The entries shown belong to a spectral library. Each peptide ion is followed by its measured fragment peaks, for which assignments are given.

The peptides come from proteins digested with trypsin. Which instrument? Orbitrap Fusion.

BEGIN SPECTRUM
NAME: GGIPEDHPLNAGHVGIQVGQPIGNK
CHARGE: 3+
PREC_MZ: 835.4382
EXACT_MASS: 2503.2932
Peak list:
227.101:6 = internal-PE
228.133:6 = b3
261.155:5 = y2
318.177:19 = y3
342.129:12 = internal-PED
382.206:4 = internal-VGQP
451.193:6
479.188:13 = internal-PEDH
511.286:6 = y5-NH3
520.748:17
528.314:48 = y5
534.747:24
570.282:5
584.283:15
612.793:9
634.312:21
648.310:40 = b13++
669.332:7
678.325:6
683.845:9
684.357:7
697.843:24 = b14++
706.317:15 = b7
713.393:34 = y7
726.356:19 = b15++
733.364:12
753.725:5
754.056:8
759.729:100 = y22+++
768.898:6
769.402:7
782.895:20 = b16++
795.429:4 = y8-NH3
803.366:4 = b8
812.459:21 = y8
829.431:7 = parent-H2O+++
846.925:15 = b17++
875.435:15
891.483:4 = y18-NH3++
896.457:13 = b18++
899.998:39 = y18++
923.497:13 = y9-NH3
924.967:6 = b19++
925.470:8 = b19++ isotope
931.427:8
933.473:4
940.519:21 = y9
959.523:5
968.529:13 = y19++
980.501:8
988.999:21 = b20++
1026.046:7 = y20++
1053.603:10 = y10
1068.484:7
1090.566:5 = y21++
1091.062:9 = y21++ isotope
1094.579:5
1110.623:59 = y11
1130.089:4 = y22-H2O++
1130.573:6 = y22-NH3++
1139.088:55 = y22++
1158.550:15 = b12
1209.690:20 = y12
1295.618:6 = b13
END SPECTRUM
Conf.: 0.99

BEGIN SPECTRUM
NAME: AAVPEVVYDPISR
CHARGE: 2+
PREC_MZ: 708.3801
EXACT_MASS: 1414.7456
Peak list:
129.102:4
136.075:4 = imm. Y
143.081:8 = b2
143.117:2
169.133:1 = internal-VP-CO
171.148:1
173.092:1
173.422:1
175.118:3 = y1
197.128:11 = internal-VP
199.107:16 = internal-PE-CO
199.141:1
201.122:1 = internal-IS
227.102:54 = internal-PE
233.092:1
240.131:1
242.149:9 = b3
250.118:7
261.087:3
262.150:2 = y2
272.172:1
278.113:5
298.175:3 = internal-PIS
326.171:48 = internal-VPE
393.140:3
397.244:9
425.239:20 = internal-VPEV
455.261:2 = y4-NH3
468.246:6 = b5
472.288:71 = y4
480.269:2
492.293:2
512.268:8
539.308:1
560.306:3
567.314:6 = b6
569.787:1
570.291:1 = y5-NH3
578.805:5 = y10-H2O++
587.315:16 = y5
587.809:100 = y10++
589.302:1
593.338:3
637.341:6 = y11++
638.335:1
666.377:2 = b7
692.408:2
703.332:11 = internal-PEVVYD
750.378:59 = y6
774.437:2
839.441:1
848.439:1
849.445:60 = y7
926.471:3
948.514:55 = y8
959.528:6
1000.481:1
1023.527:11
1059.542:2 = y9-H2O
1074.539:2
1077.555:15 = y9
1138.552:5
1174.607:54 = y10
1175.924:1
END SPECTRUM
Conf.: 0.99